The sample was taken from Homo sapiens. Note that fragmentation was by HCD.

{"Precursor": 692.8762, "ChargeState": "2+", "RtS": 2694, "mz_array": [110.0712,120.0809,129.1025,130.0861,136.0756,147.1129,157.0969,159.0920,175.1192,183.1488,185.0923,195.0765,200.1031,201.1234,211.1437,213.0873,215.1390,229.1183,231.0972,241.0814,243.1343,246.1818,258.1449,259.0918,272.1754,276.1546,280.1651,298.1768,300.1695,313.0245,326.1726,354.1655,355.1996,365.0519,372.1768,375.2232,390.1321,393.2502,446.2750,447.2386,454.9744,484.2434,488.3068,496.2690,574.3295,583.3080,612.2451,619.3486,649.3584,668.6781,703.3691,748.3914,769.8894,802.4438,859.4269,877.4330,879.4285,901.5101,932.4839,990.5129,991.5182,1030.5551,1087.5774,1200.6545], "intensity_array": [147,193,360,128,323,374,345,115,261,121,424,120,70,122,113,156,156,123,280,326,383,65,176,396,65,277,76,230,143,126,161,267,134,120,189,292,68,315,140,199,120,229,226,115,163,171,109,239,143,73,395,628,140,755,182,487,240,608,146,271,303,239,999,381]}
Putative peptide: SPLGEVVEQGITR (secure)
Calculated monoisotopic mass: 1383.7358 Da
Explained intensity: 37%
Cleavages seen: 10 of 12
Source protein: Small ribosomal subunit protein mS29 (DAP3, P51398)
Residues: 220-232
Measured neutral mass: 1383.738 Da
Stretches of unproven order: G10-T12
What each peak is: [(157.0969, "a2"), (175.1192, "y1"), (185.0923, "b2"), (280.1651, "b3-H2O"), (298.1768, "b3"), (355.1996, "b4"), (446.2750, "y4"), (484.2434, "b5"), (574.3295, "y5"), (583.3080, "b6"), (649.3584, "y12++"), (703.3691, "y6"), (802.4438, "y7"), (901.5101, "y8"), (1030.5551, "y9"), (1087.5774, "y10"), (1200.6545, "y11")]